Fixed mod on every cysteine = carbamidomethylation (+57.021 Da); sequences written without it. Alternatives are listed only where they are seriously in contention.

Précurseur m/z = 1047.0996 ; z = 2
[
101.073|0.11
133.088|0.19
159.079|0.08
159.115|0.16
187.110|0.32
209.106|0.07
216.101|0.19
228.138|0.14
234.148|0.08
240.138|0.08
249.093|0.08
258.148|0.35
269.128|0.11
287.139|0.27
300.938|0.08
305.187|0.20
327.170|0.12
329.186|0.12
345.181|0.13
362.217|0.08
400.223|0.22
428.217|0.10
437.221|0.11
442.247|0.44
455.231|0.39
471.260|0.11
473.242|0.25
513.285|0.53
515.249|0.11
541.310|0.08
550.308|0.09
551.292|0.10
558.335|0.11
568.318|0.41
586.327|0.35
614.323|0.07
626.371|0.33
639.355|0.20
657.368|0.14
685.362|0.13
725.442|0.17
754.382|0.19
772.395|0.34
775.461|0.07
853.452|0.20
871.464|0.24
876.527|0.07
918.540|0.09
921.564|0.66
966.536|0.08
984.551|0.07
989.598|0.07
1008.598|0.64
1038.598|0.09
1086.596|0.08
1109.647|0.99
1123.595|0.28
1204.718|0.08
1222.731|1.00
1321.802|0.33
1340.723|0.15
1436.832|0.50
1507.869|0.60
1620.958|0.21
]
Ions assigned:
* 234.148 = y2
* 305.187 = y3
* 442.247 = y4
* 513.285 = y5
* 626.371 = y6
* 725.442 = y7
* 921.564 = y9
* 1008.598 = y10
* 1109.647 = y11
* 1222.731 = y12
* 1321.802 = y13
* 1436.832 = y14
* 1507.869 = y15
* 1620.958 = y16
* 187.110 = b2
* 258.148 = b3
* 345.181 = b4
* 473.242 = b5
* 586.327 = b6
* 657.368 = b7
* 772.395 = b8
* 871.464 = b9
* 984.551 = b10
* 1204.718 = y12-H2O
* 240.138 = b3-H2O
* 327.170 = b4-H2O
* 455.231 = b5-H2O
* 568.318 = b6-H2O
* 639.355 = b7-H2O
* 754.382 = b8-H2O
* 853.452 = b9-H2O
* 966.536 = b10-H2O
* 159.115 = a2
* 558.335 = a6
* 159.079 = AS internal
* 209.106 = AH internal
* 216.101 = SQ internal
* 269.128 = ASQ-H2O internal
* 287.139 = ASQ internal
* 329.186 = SQL internal
* 400.223 = ASQL internal
* 428.217 = QLAD internal
* 101.073 = imm. Q
ID: SVASQLADVLTSPVVIAHASK
Chance of being right: 0.99
Intensity explained: 84% | Source protein: Glycerol-3-phosphate dehydrogenase [NAD(P)+] (gpsA, A0A7Z8D0U1) | Precursor neutral mass: 2092.185 Da | Stretches of unproven order: S1-V2, P13-V14, S20-K21

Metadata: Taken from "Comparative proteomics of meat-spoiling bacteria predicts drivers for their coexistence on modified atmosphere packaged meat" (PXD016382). Sample details: material: bacterial cells; medium: meat simulation medium; time: exponential growth phase. For digestion, trypsin was used. Instrument: Q Exactive HF-X (fragmentation by HCD).